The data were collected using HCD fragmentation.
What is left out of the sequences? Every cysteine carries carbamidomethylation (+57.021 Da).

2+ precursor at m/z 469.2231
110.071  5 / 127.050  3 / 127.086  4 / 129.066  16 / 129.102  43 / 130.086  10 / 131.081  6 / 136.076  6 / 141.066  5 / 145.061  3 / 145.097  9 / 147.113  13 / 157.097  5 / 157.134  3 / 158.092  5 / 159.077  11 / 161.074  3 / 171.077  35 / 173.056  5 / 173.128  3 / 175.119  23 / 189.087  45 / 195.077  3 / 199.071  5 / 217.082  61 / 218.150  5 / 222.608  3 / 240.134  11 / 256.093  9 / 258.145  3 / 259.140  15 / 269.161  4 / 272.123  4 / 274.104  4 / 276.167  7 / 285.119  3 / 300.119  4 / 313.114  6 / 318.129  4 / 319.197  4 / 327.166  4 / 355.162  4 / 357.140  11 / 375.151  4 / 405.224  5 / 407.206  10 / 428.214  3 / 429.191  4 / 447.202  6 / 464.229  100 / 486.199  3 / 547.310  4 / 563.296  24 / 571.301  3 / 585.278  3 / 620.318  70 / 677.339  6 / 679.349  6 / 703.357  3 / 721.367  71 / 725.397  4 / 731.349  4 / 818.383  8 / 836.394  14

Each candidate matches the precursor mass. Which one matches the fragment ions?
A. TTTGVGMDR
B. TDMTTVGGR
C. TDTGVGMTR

C, that is, TDTGVGMTR. b and y ion matches: 2 for A, 4 for B and 11 for C.

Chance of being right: 0.99
Ion assignments:
129.102  internal GV-CO
131.081  internal TG-CO
141.066  internal TG-H2O
157.097  internal GV
158.092  y1-NH3
159.077  internal TG
175.119  y1
189.087  a2
199.071  b2-H2O
217.082  b2
240.134  internal TGV-H2O
256.093  internal DTG-H2O
258.145  internal TGV
259.140  y2-NH3
274.104  internal DTG
276.167  y2
300.119  b3-H2O
318.129  b3
357.140  b4-H2O
375.151  b4
407.206  y3
447.202  y4-NH3
464.229  y4
563.296  y5
620.318  y6
703.357  y7-H2O
721.367  y7
818.383  y8-H2O
836.394  y8